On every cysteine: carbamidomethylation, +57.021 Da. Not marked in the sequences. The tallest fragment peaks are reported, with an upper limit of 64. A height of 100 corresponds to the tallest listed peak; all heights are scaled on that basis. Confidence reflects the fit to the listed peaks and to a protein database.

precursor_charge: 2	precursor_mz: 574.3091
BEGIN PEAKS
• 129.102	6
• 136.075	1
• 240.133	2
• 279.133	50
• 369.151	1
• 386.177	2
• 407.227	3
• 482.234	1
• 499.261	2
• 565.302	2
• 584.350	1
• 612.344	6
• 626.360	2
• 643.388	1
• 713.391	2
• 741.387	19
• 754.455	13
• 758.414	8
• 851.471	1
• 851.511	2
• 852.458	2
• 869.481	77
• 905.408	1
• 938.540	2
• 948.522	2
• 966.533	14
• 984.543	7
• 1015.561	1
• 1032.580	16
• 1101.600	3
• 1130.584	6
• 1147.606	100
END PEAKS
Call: DNRLLEKPY
How sure: confident
Modified residues: none
Formula: C51H82N14O16
Calculated monoisotopic mass: 1146.6033 Da
Mass error: +0.3 ppm
Matched intensity: 85%
Bond coverage: 7 of 8
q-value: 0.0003
Measured neutral mass: 1146.604 Da
Residues whose order the peaks leave open: N2-R3
Ion assignments: 136.075 immonium Y; 279.133 y2; 369.151 b3-NH3; 386.177 b3; 407.227 y3; 482.234 b4-NH3; 499.261 b4; 565.302 prec-H2O^2; 584.350 a5; 612.344 b5; 713.391 a6; 741.387 b6; 851.471 b7-H2O; 852.458 b7-NH3; 869.481 b7; 938.540 a8; 948.522 b8-H2O; 966.533 b8; 1015.561 y8-NH3; 1032.580 y8; 1147.606 prec

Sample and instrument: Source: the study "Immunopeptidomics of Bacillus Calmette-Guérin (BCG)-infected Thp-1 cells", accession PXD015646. Recorded for this sample: organism: Homo sapiens infected with Mycobacterium bovis BCG; strain: THP-1; material: macrophage-like cells (PMA-differentiated); treatment: infection with BCG-GFP; extract: HLA class I-bound peptides (W6/32 immunoprecipitation); fraction: pooled odd HPLC fractions. Which protease was used? None; the peptides were measured undigested. Acquisition instrument: Orbitrap Fusion Lumos.